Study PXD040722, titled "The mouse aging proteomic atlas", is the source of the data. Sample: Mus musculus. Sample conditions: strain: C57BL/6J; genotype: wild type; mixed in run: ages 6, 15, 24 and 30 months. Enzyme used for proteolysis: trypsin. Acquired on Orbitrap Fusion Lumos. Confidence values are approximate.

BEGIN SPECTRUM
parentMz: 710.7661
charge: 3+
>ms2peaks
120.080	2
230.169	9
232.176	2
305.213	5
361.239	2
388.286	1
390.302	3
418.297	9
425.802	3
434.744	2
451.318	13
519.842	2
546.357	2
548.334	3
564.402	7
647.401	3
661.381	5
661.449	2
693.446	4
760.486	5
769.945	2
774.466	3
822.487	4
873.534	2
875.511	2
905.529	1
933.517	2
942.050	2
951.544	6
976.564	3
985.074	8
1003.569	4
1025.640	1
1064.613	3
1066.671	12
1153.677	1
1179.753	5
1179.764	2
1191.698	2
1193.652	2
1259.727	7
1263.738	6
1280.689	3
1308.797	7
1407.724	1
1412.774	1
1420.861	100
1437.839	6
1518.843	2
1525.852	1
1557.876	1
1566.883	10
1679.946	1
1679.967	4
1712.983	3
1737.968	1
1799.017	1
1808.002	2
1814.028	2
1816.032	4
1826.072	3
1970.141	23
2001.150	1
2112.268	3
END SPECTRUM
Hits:
1. [TMTpro]-LK[TMTpro]SEIEEELK[TMTpro]: 99%
Modified residues: a TMTpro tag on the N-terminus, a TMTpro tag on K2 and a TMTpro tag on K10; Monoisotopic mass: 2129.2765 Da; Matched intensity: 29%; Bonds covered: 9 of 9; From protein: Bcl-2-like protein 13 (Bcl2l13, P59017); Protein positions: 56-65; Species: Mus musculus; Neutral mass: 2129.276 Da
Matched peaks:
- intact tag, 305.21
- a(1), 390.30
- b(1), 418.30
- b(2)^2, 425.80
- y(1), 451.32
- y(2), 564.40
- y(3), 693.45
- y(4), 822.49
- y(5)-H2O, 933.52
- y(6), 1064.61
- b(4), 1066.67
- b(5), 1179.76
- y(7), 1193.65
- y(8), 1280.69
- b(6), 1308.80
- b(7), 1437.84
- b(8), 1566.88
- b(9), 1679.97
- y(9), 1712.98